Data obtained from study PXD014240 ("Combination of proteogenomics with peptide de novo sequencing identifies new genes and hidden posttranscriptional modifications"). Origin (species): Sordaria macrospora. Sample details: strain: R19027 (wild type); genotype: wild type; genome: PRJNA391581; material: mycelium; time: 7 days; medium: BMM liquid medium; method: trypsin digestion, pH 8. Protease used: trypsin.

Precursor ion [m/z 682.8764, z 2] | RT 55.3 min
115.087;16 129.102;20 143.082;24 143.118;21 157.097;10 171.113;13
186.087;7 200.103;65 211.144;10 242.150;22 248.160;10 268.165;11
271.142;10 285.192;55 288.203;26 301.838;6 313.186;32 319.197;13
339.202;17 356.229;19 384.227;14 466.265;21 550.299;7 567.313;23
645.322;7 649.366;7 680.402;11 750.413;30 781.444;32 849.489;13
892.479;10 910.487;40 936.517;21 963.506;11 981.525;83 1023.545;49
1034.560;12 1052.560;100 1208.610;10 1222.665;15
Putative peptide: AAGLAAETLTFATK, 0.99
Precursor error: +2.6 ppm | Explained intensity: 74% | Bond coverage: 11 of 13 | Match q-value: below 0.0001 | Protein match: Uncharacterized protein (SMACR_08610, A0A8S8ZIB3) | Species: Sordaria macrospora | Observed mass: 1363.738 Da
Peak annotations: y2 (248.160), y3 (319.197), y4 (466.265), y5 (567.313), y6 (680.402), y7 (781.444), y8 (910.487), y9 (981.525), y10 (1052.560), y12 (1222.665), b2 (143.082), b3 (200.103), b4 (313.186), b5 (384.227), y1-H2O (129.102), y8-H2O (892.479), y9-H2O (963.506), y10-H2O (1034.560), a2 (115.087), a4 (285.192), a5 (356.229), int. GL-CO (143.118), int. GL (171.113), int. AGL (242.150)